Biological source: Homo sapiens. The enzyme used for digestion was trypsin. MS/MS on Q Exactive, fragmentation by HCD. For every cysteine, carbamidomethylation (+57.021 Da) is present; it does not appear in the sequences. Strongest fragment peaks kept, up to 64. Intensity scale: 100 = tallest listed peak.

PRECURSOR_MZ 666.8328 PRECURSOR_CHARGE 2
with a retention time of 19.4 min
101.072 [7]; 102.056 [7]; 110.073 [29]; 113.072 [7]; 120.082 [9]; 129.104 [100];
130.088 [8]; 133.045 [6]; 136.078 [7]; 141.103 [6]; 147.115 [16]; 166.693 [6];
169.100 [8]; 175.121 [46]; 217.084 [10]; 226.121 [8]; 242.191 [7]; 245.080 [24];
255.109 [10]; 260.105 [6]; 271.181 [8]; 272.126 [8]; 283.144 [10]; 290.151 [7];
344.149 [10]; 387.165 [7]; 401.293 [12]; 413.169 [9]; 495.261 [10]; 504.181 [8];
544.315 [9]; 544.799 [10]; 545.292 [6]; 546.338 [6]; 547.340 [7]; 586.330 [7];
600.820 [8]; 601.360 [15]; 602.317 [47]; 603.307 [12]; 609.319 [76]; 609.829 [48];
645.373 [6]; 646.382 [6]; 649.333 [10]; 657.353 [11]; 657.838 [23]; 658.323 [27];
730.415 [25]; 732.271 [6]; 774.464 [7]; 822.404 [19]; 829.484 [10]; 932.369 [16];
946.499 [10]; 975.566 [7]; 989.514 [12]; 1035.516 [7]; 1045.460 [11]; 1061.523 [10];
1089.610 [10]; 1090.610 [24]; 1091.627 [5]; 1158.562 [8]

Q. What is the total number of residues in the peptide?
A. 11 residues in total.

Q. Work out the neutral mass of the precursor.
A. First m/z − 1.00728, then × 2: 1331.651 Da.

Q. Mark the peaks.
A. 175.121 (y(1) +R) | 602.317 (y(5)) | 730.415 (y(6) +K) | 829.484 (y(7) +V) | 989.514 (y(8) +C) | 495.261 (y(8)++) | 544.799 (y(9)++ +V) | 609.319 (y(10)++ +E) | 245.080 (b(2) +DE) | 344.149 (b(3) +V) | 504.181 (b(4) +C) | 217.084 (a(2)) | 658.323 (precursor-NH3++) | 102.056 (immonium E) | 133.045 (immonium C(cam))

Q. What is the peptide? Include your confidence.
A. DEVCVKPGLCR, probability 0.98